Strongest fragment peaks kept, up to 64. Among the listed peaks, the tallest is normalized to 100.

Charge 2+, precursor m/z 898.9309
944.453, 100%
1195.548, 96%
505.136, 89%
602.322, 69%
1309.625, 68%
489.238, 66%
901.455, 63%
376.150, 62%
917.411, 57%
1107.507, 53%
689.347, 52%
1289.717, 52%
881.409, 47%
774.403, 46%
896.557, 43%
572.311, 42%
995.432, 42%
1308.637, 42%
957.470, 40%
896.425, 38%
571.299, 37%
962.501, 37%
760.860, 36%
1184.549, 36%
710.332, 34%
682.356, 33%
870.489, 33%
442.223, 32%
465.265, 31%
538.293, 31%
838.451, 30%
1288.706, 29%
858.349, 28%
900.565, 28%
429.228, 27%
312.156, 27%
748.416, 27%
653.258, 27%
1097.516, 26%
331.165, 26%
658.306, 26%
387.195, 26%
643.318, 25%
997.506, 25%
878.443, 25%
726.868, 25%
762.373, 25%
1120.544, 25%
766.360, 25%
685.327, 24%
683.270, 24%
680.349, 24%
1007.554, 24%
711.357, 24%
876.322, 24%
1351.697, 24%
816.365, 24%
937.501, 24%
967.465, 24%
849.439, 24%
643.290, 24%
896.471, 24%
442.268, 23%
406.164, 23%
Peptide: DPYLLSLNDMSMEIR, 0.90
Chemical formula: C77H125N19O26S2; Theoretical neutral mass: 1795.8485 Da; Precursor error: -0.7 ppm; Bond coverage: 6 of 14; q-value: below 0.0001; Measured neutral mass: 1795.847 Da; Order not fixed by the main ion series: D1-Y3, N8-D9, M10-R15
Peak annotations:
944.453, 100% ?
1195.548, 96% y10
505.136, 89% ?
602.322, 69% b5
1309.625, 68% ?
489.238, 66% b4
901.455, 63% ?
376.150, 62% b3
917.411, 57% ?
1107.507, 53% ?
689.347, 52% b6
1289.717, 52% ?
881.409, 47% ?
774.403, 46% ?
896.557, 43% ?
572.311, 42% ?
995.432, 42% y8
1308.637, 42% y11
957.470, 40% ?
896.425, 38% ?
571.299, 37% ?
962.501, 37% ?
760.860, 36% ?
1184.549, 36% ?
710.332, 34% ?
682.356, 33% ?
870.489, 33% ?
442.223, 32% ?
465.265, 31% ?
538.293, 31% ?
838.451, 30% ?
1288.706, 29% ?
858.349, 28% ?
900.565, 28% ?
429.228, 27% ?
312.156, 27% ?
748.416, 27% ?
653.258, 27% ?
1097.516, 26% ?
331.165, 26% ?
658.306, 26% ?
387.195, 26% ?
643.318, 25% ?
997.506, 25% ?
878.443, 25% ?
726.868, 25% ?
762.373, 25% ?
1120.544, 25% ?
766.360, 25% y6
685.327, 24% ?
683.270, 24% ?
680.349, 24% ?
1007.554, 24% ?
711.357, 24% y12^2
876.322, 24% ?
1351.697, 24% ?
816.365, 24% ?
937.501, 24% ?
967.465, 24% ?
849.439, 24% ?
643.290, 24% ?
896.471, 24% ?
442.268, 23% ?
406.164, 23% ?

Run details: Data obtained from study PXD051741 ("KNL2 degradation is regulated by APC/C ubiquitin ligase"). organism=Arabidopsis thaliana. The sample: extract: IgG bead affinity purification, in-gel tryptic digest. The digesting enzyme was trypsin. Acquired on maXis.